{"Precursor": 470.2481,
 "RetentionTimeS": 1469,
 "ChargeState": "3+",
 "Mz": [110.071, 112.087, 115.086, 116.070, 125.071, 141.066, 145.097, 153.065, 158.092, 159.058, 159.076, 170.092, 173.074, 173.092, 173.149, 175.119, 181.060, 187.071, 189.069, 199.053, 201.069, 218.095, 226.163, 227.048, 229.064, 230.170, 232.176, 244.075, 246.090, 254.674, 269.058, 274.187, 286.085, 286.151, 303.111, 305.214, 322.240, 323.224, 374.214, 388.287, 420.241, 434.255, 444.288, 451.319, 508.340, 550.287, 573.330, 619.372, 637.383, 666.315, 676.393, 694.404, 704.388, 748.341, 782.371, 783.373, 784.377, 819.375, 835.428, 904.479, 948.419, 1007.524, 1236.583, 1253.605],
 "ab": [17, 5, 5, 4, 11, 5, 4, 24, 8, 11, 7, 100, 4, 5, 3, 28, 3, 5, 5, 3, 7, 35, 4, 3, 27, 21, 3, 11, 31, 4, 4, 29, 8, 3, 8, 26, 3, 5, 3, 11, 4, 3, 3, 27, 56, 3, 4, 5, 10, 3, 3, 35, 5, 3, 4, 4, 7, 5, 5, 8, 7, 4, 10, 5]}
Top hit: (+304.21)-REAENMAQR
Est. probability: 90%
Formula: C50[13C]7H98N18[15N]2O19S; Calculated monoisotopic mass: 1407.7213 Da; Precursor error: +0.8 ppm; Share of listed intensity explained: 14%; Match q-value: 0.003; Precursor neutral mass: 1407.722 Da; Order not shown by the fragments: E4-N5, A7-Q8
Ions assigned:
175.119 y1 +R
374.214 y3 +AQ
748.341 y6 +ENM
819.375 y7 +A
948.419 y8 +E
904.479 b5
158.092 y1-NH3
286.151 y2-NH3
573.330 b2-NH3
112.087 imm(R-NH3)
305.214 tag ion

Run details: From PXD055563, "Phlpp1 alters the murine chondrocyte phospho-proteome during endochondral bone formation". The analysed material came from Mus musculus. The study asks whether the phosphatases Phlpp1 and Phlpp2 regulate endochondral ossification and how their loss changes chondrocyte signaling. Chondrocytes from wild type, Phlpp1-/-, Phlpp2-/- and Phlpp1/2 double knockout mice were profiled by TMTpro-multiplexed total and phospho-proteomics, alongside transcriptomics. Recorded for this sample: material: chondrocytes; extract: total protein (unenriched); fraction: 12. Proteins were digested with trypsin. Measurements were performed with Orbitrap Fusion Lumos as the instrument.